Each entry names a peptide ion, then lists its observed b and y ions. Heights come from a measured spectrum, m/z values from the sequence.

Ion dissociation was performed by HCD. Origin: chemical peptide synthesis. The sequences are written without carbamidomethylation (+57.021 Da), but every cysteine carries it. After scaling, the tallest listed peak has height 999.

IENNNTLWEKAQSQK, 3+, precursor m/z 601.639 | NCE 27
147.1128:40 y1 | 243.1339:240 b2 | 345.2007:10 y6++ | 357.1768:20 b3 | 362.2034:40 y3 |
409.7220:10 y7++ | 490.2620:20 y4 | 502.7616:60 y8++ | 559.3036:30 y9++ | 561.2991:50 y5 |
609.8275:60 y10++ | 666.8489:80 y11++ | 686.3104:10 b6 | 689.3940:50 y6 | 723.8704:130 y12++ |
780.8919:999 y13++ | 818.4366:60 y7 | 845.4132:599 y14++ | 1004.5160:90 y8 | 1117.6000:40 y9 |
1218.6477:20 y10

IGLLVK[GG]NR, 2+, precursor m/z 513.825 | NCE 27
171.1128:180 b2 | 175.1190:60 y1 | 284.1969:599 b3 | 289.1619:150 y2 | 315.6877:40 y4++ |
372.2298:200 y5++ | 397.2809:150 b4 | 428.7718:260 y6++ | 457.2825:200 y7++ | 496.3493:60 b5 |
531.2997:699 y3 | 630.3682:999 y4 | 738.4872:40 b6 | 743.4523:669 y5 | 852.5302:10 b7 |
856.5363:120 y6 | 913.5578:380 y7

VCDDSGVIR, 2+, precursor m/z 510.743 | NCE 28
175.1190:60 y1 | 260.1064:310 b2 | 288.2030:50 y2 | 375.1333:40 b3 | 387.2714:20 y3 |
444.2929:80 y4 | 461.2084:599 y8++ | 490.1602:20 b4 | 531.3250:200 y5 | 634.2137:10 b6 |
646.3519:210 y6 | 761.3788:999 y7 | 921.4095:400 y8

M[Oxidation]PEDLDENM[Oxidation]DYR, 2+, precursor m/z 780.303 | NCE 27
175.1190:148 y1 | 245.0954:370 b2 | 338.1823:962 y2 | 374.1380:296 b3 | 453.2092:148 y3 |
489.1650:259 b4 | 600.2446:148 y4 | 602.2490:222 b5 | 658.2590:74 y10++ | 706.7853:592 y11++ |
714.2875:370 y5 | 717.2760:185 b6 | 843.3301:481 y6 | 846.3186:74 b7 | 958.3571:999 y7 |
960.3615:37 b8 | 1071.4412:370 y8 | 1186.4681:666 y9 | 1222.4238:111 b10 | 1315.5107:370 y10 |
1412.5635:185 y11

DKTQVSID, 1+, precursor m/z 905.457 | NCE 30
244.1292:230 b2 | 345.1768:260 b3 | 473.2354:450 b4 | 561.2878:180 y5 | 572.3038:999 b5 |
659.3359:350 b6 | 772.4199:549 b7 | 790.4305:90 y7

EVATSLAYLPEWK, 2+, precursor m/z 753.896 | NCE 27
147.1128:40 y1 | 229.1183:240 b2 | 300.1554:120 b3 | 333.1921:190 y2 | 401.2031:70 b4 |
462.2347:20 y3 | 488.2351:30 b5 | 559.2875:999 y4 | 601.3192:50 b6 | 672.3715:320 y5 |
835.4349:500 y6 | 906.4720:679 y7 | 948.5037:30 b9 | 1019.5560:260 y8 | 1106.5880:340 y9 |
1207.6357:220 y10 | 1278.6729:270 y11

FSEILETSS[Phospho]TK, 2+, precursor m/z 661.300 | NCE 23
147.1128:50 y1 | 235.1077:280 b2 | 364.1503:500 b3 | 477.2344:490 b4 | 502.1909:90 y4 |
544.2496:80 y9++ | 587.7656:60 y10++ | 590.3184:220 b5 | 719.3610:100 b6 | 732.2811:350 y6 |
820.4087:30 b7 | 845.3652:999 y7 | 958.4493:400 y8 | 1087.4918:260 y9 | 1174.5239:160 y10

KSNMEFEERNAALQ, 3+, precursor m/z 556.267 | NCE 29
147.0764:829 y1 | 216.1343:20 b2 | 260.1605:180 y2 | 330.1772:10 b3 | 461.2177:20 b4 |
576.2611:20 b9++ | 590.2603:40 b5 | 633.2826:90 b10++ | 668.8011:280 b11++ | 669.3113:160 y11++ |
704.3197:999 b12++ | 737.3287:20 b6 | 760.8618:519 b13++ | 866.3713:20 b7

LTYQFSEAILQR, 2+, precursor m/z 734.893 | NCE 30
175.1190:100 y1 | 215.1390:130 b2 | 303.1775:90 y2 | 378.2024:20 b3 | 416.2616:210 y3 |
506.2609:60 b4 | 529.3456:110 y4 | 546.2958:20 y9++ | 600.3828:240 y5 | 627.8275:20 y10++ |
653.3293:20 b5 | 729.4254:180 y6 | 816.4574:679 y7 | 940.4411:20 b8 | 963.5258:999 y8 |
1091.5844:290 y9 | 1254.6477:200 y10 | 1355.6954:40 y11

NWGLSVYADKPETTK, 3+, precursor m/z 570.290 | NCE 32
147.1128:160 y1 | 248.1605:120 y2 | 288.1554:10 y5++ | 301.1295:400 b2 | 349.2082:130 y3 |
352.2029:70 y6++ | 358.1510:140 b3 | 409.7163:40 y7++ | 445.2349:110 y8++ | 471.2350:10 b4 |
526.7666:679 y9++ | 575.3035:599 y5 | 576.3008:430 y10++ | 619.8168:669 y11++ | 676.3588:210 y12++ |
703.3985:250 y6 | 704.8696:999 y13++ | 797.9092:40 y14++ | 818.4254:230 y7 | 889.4625:370 y8 |
1052.5259:480 y9 | 1151.5942:60 y10 | 1238.6263:70 y11

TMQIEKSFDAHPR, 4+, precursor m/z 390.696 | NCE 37
175.1190:360 y1 | 205.1190:110 y3++ | 233.0954:30 b2 | 240.6375:90 y4++ | 272.1717:999 y2 |
298.1510:30 y5++ | 361.1540:30 b3 | 371.6852:30 y6++ | 409.2306:190 y3 | 415.2012:30 y7++ |
474.2381:10 b4 | 479.2487:60 y8++ | 480.2677:529 y4 | 595.2947:310 y5 | 742.3631:150 y6 |
829.3951:330 y7 | 957.4901:60 y8 | 1086.5327:30 y9

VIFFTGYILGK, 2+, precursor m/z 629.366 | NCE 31
147.1128:20 y1 | 204.1343:130 y2 | 213.1598:649 b2 | 317.2183:200 y3 | 360.2282:150 b3 |
430.3024:110 y4 | 449.7553:20 y8++ | 507.2966:20 b4 | 593.3657:40 y5 | 650.3872:190 y6 |
751.4349:500 y7 | 898.5033:450 y8 | 1045.5717:999 y9 | 1158.6558:30 y10

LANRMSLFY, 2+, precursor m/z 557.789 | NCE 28
182.0812:420 y1 | 185.1284:40 b2 | 329.1496:450 y2 | 337.1761:20 b6++ | 393.7182:30 b7++ |
455.2725:40 b4 | 467.2524:30 b8++ | 586.3130:40 b5 | 673.3450:150 b6 | 786.4291:999 b7 |
816.4073:10 y6 | 930.4502:140 y7 | 933.4975:569 b8 | 1001.4873:80 y8

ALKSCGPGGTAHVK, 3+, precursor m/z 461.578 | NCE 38
147.1128:290 y1 | 185.1284:130 b2 | 246.1812:280 y2 | 306.6768:20 y6++ | 383.2401:400 y3 |
383.7140:240 y8++ | 400.2554:70 b4 | 412.2247:30 y9++ | 454.2773:240 y4 | 535.7560:60 y11++ |
555.3250:90 y5 | 560.2861:20 b5 | 599.8035:180 y12++ | 612.3464:340 y6 | 617.3076:410 b6 |
669.3679:999 y7 | 766.4206:310 y8 | 823.4421:210 y9 | 983.4727:70 y10 | 1070.5048:190 y11